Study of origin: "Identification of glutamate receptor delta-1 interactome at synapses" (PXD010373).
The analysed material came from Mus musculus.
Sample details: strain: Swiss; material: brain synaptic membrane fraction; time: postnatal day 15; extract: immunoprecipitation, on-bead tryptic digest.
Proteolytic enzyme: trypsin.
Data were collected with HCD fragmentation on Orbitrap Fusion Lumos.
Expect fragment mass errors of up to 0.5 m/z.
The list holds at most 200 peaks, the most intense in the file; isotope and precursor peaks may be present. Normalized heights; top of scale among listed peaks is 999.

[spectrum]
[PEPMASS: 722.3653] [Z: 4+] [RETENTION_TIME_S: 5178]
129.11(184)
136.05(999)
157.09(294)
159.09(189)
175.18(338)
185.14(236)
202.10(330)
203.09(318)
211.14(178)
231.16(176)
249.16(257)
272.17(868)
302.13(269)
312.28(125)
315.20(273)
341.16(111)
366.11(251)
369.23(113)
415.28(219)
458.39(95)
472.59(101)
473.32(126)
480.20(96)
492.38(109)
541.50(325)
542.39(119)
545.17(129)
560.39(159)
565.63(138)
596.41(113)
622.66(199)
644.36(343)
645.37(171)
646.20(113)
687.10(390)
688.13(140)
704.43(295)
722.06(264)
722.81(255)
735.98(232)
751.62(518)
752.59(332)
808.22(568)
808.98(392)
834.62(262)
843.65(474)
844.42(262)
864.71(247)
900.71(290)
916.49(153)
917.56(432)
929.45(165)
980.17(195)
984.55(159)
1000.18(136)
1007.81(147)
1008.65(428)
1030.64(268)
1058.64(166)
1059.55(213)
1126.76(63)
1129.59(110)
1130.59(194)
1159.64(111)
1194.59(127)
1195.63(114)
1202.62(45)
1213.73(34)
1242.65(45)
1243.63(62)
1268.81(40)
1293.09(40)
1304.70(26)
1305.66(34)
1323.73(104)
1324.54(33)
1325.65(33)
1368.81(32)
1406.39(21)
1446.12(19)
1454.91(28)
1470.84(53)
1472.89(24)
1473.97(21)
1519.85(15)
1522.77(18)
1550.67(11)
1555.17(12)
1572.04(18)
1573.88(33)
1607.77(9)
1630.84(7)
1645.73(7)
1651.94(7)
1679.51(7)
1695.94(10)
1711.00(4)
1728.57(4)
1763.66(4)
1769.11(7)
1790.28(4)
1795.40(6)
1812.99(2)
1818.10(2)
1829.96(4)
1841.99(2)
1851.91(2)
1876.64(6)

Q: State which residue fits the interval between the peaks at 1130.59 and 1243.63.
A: Gap 113.04: leucine or isoleucine (L/I), residue mass 113.08.

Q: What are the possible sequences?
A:
#1 IATETDQIGTEIIEELGEQRDQLER - 0.99

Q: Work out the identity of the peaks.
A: 175.18 y1 +R | 545.17 y4 +QLE | 1130.59 y9 | 1243.63 y10 +L | 622.66 y10^2 | 687.10 y11^2 +E | 751.62 y12^2 +E | 808.22 y13^2 +I | 864.71 y14^2 +I | 1007.81 y17^2 +GTE | 185.14 b2 +IA | 415.28 b4 +TE | 929.45 b9 | 1030.64 b10 +T | 1159.64 b11 +E | 1368.81 b13-NH3 | 157.09 a2 or y1-H2O

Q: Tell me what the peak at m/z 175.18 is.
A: The m/z 175.18 peak is y1, meaning the last residue (R), charge 1+.